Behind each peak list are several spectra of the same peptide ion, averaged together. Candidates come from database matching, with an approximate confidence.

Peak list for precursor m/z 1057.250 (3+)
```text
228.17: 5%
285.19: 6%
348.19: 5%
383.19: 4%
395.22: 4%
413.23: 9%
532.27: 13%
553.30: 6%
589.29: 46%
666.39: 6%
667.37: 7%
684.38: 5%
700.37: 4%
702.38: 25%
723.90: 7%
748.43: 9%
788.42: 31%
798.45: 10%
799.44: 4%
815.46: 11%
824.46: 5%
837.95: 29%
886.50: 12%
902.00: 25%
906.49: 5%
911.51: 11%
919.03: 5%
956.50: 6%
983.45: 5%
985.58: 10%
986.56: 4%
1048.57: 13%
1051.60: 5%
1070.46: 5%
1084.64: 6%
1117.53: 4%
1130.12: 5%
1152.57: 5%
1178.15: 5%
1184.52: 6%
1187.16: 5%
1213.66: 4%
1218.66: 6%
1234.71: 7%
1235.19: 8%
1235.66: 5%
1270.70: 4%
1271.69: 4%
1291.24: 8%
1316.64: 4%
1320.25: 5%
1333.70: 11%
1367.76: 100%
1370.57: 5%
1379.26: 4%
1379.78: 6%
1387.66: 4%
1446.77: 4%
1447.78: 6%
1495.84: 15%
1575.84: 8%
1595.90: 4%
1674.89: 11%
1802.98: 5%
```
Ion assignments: 348.19 = y4, 532.27 = y6 +PS, 589.29 = y7 +G, 702.38 = y8 +I, 815.46 = y9 +I, 886.50 = y10 +A, 985.58 = y11 +V, 1084.64 = y12 +V, 1270.70 = y14 +GE, 1367.76 = y15 +P, 684.38 = y15^2, 1495.84 = y16 +K, 748.43 = y16^2, 919.03 = y19^2 +LEV, 1130.12 = y23^2, 1379.26 = y28^2, 1447.78 = y29^2 +H, 413.23 = b3 +KFH, 911.51 = b8, 1048.57 = b9 +H, 553.30 = b10^2 +G, 1218.66 = b11 +I, 1333.70 = b12 +D, 1446.77 = b13 +L, 723.90 = b13^2, 1575.84 = b14 +E, 788.42 = b14^2, 1674.89 = b15 +V, 837.95 = b15^2, 1802.98 = b16 +K, 902.00 = b16^2, 1178.15 = b22^2, 1234.71 = b23^2 +I, 1291.24 = b24^2 +I, 395.22 = b3-H2O, 228.17 = internal-VK, 383.19 = internal-PGEV, 1235.19 = b23^2 isotope, 1271.69 = y14 isotope, 1379.78 = y28^2 isotope
Assignment: KFHGQTVLHGIDLEVKPGEVVAIIGPSGSGK (confidence 99%)
Mods: none
Calculated mass: 3168.7295 Da
Intensity explained: 80%
Bond coverage: 20 of 30
Organism: Escherichia coli

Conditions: Species: Escherichia coli. Fragmentation was carried out by HCD.